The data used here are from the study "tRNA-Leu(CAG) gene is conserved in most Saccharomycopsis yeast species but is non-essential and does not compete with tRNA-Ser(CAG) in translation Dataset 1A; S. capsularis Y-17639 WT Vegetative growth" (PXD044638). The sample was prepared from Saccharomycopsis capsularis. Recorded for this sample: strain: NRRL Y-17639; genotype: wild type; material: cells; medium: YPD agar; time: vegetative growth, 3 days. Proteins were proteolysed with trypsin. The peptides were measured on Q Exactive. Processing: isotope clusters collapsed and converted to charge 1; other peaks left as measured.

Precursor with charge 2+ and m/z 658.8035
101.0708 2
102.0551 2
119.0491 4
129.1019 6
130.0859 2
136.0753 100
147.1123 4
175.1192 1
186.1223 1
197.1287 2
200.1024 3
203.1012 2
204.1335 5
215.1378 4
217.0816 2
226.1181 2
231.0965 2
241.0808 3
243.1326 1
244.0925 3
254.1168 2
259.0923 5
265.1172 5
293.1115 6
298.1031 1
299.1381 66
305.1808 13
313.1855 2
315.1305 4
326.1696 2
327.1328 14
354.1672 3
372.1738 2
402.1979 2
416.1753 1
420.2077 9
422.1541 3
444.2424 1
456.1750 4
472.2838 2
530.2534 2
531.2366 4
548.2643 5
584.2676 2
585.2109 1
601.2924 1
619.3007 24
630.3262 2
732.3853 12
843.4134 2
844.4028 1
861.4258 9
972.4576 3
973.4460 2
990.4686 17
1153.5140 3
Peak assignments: [(147.11, "y1"), (204.13, "y2"), (305.18, "y3"), (420.21, "y4"), (548.26, "y5"), (619.30, "y6"), (732.39, "y7"), (861.43, "y8"), (990.47, "y9"), (327.13, "b2"), (456.18, "b3"), (585.21, "b4"), (129.10, "y1-H2O"), (130.09, "y1-NH3"), (186.12, "y2-H2O"), (402.20, "y4-H2O"), (530.25, "y5-H2O"), (531.24, "y5-NH3"), (601.29, "y6-H2O"), (843.41, "y8-H2O"), (844.40, "y8-NH3"), (972.46, "y9-H2O"), (973.45, "y9-NH3"), (299.14, "a2"), (200.10, "internal AQ"), (215.14, "internal EI-CO"), (217.08, "internal DT"), (231.10, "internal EE-CO"), (241.08, "internal EE-H2O"), (243.13, "internal EI"), (244.09, "internal QD"), (259.09, "internal EE"), (265.12, "internal YE-CO"), (293.11, "internal YE"), (313.19, "internal IAQ"), (315.13, "internal AQD"), (354.17, "internal EEI-H2O"), (372.17, "internal EEI"), (416.18, "internal AQDT"), (422.15, "internal YEE"), (101.07, "imm(Q)"), (102.06, "imm(E)"), (136.08, "imm(Y)")]
Match: YYEEIAQDTGK
Posterior probability: 0.99
PTMs: none
Formula: C58H85N13O22
Monoisotopic mass: 1315.5932 Da
Explained intensity: 94%
Bond coverage: 9 of 10
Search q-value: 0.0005
From protein: Translation termination factor eRF1 (DASC09_043100, A0AAV5QPW8)
Position in protein: 288-298
Observed mass: 1315.592 Da
Stretches of unproven order: none